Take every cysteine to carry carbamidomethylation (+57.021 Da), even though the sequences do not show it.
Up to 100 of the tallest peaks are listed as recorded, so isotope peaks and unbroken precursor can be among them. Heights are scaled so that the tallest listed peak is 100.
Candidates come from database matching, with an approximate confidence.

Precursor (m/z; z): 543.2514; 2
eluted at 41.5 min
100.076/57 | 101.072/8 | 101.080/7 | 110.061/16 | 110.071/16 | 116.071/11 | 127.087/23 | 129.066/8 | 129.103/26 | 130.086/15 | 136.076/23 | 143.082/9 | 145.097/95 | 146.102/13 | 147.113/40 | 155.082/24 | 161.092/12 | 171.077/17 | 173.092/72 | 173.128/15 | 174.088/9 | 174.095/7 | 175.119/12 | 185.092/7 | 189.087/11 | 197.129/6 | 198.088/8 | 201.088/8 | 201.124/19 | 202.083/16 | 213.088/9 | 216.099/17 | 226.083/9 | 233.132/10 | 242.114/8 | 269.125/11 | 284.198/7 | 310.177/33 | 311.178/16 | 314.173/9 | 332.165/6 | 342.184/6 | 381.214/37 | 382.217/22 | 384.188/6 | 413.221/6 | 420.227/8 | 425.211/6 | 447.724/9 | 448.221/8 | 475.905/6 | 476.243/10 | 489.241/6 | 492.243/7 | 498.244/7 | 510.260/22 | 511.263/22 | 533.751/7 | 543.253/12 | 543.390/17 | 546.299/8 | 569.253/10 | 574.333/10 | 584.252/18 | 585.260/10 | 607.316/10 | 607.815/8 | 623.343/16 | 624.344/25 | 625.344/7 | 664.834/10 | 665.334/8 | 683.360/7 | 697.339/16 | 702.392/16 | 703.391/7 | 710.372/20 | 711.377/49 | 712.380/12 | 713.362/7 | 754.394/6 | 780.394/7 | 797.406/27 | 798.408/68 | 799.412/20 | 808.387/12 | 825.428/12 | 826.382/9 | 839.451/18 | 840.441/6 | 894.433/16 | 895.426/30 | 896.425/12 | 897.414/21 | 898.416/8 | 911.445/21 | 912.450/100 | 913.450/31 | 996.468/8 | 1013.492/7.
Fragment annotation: y1 147.113, y2 310.177, y5 584.252, y6 697.339, y7 826.382, y8 897.414, b2 189.087, y1-18 129.103, y1-17 130.086, b2-18 171.077, b3-18 242.114, a2 161.092, precursor^2 543.253, Imm-Y 136.076, y2 M+1 311.178, y5 M+1 585.260, y8 M+1 898.416
Putative IDs:
1. STAEIGCGYK | 0.90
Bonds covered: 6 of 9 | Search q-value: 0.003

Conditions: The peptides result from digestion with trypsin. Fragment ions were generated by HCD.